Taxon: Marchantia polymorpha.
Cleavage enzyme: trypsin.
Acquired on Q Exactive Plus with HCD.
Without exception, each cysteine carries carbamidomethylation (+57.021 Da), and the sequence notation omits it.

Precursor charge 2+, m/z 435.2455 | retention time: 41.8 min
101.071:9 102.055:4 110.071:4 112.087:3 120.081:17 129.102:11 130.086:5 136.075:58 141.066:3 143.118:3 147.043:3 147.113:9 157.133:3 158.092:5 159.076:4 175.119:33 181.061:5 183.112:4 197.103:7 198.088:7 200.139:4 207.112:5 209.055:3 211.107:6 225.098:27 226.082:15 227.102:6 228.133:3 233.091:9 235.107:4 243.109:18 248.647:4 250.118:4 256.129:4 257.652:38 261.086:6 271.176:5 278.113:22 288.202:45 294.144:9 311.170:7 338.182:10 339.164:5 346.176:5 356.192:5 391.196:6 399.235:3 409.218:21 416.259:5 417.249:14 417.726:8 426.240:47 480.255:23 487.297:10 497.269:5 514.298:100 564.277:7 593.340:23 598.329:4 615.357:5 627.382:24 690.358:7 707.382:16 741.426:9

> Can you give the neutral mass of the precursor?
That works out to 868.476 Da: (m/z − 1.00728) × 2.

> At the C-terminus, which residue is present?
R = arginine.

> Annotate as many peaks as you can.
y(1) +R at 175.119, y(2) +I at 288.202, y(3) +E at 417.249, y(4) +P at 514.298, y(4)^2 at 257.652, y(5) +L at 627.382, y(6) +N at 741.426, b(2) +QN at 243.109, b(3) +L at 356.192, y(1)-NH3 at 158.092, y(2)-NH3 at 271.176, y(3)-H2O at 399.235, y(4)-NH3 at 497.269, y(4)-H2O^2 at 248.647, b(2)-H2O at 225.098, b(2)-NH3 at 226.082, b(3)-H2O at 338.182, b(3)-NH3 at 339.164, b(5)-H2O at 564.277, a(1) at 101.071, prec-H2O^2 at 426.240, internal NL-CO at 200.139, internal PE at 227.102, internal NL at 228.133, imm. E at 102.055, imm. R-NH3 at 112.087

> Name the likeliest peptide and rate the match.
QNLPEIR
Confidence: confident, 99%
Runners-up: none in contention
Likely interfering peptide: YNLAYAR (2+, m/z 435.73): b(2) at 278.113, b(3) at 391.196, y(3) at 409.218, y(4) at 480.255, y(5) at 593.340, y(6) at 707.382